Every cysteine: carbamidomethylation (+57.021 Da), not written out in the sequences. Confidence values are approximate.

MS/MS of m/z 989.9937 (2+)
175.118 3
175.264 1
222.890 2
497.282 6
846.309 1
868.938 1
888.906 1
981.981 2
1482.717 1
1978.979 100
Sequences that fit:
  VMQEFTGEIYQRPPQR | 0.60
Fragment ions:
| m/z | ion |
|---|---|
| 175.118 | y1 |
| 497.282 | y4 |
| 1482.717 | b12 |
| 1978.979 | parent |

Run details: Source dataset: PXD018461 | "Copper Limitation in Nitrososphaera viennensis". The sample was prepared from Nitrososphaera viennensis EN76. Experimental condition: strain: EN76; material: cells; treatment: copper limitation (TETA chelator); time: 13 days; extract: TRIzol protein extract. Protease for the digest: trypsin. Instrument of acquisition: Q Exactive Plus. Fragment peaks have been charge-reduced to 1+ wherever their charge could be determined.